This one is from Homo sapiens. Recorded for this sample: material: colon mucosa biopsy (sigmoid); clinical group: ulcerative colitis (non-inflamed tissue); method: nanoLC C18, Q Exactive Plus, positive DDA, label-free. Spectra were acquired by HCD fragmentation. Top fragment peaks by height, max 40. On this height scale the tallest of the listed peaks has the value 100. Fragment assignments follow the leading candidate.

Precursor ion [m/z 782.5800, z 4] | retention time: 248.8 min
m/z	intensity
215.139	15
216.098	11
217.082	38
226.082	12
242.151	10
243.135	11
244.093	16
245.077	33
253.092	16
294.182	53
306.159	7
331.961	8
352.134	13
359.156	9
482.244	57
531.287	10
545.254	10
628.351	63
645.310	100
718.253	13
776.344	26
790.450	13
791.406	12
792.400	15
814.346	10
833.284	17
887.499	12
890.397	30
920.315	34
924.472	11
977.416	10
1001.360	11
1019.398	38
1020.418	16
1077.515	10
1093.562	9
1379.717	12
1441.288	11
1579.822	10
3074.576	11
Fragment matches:
- 294.18: y2 +FK
- 482.24: y4 +GM
- 645.31: y5 +Y
- 776.34: y6 +M
- 890.40: y7 +N
- 245.08: b2 +DE
- 718.25: b6
- 833.28: b7 +D
- 920.32: b8 +S
- 217.08: a2
- 215.14: int(LE-CO)
- 216.10: int(EN-CO)
- 226.08: int(EN-H2O)
- 243.14: int(LE)
- 244.09: int(EN)
- 253.09: int(DH)
- 352.13: int(MYG)
- 359.16: int(DDK)
Proposed sequence: DEDDKDDSVWFLDHDYLENMYGMFK [very likely]
Modified residues: none; Chemical formula: C139H191N31O48S2; Calculated mass: 3126.2899 Da; Intensity explained: 61%; Cleavages seen: 9 of 24; Protein: 26S proteasome non-ATPase regulatory subunit 7 (PSMD7, P51665); Residues: 59-83; Precursor neutral mass: 3126.291 Da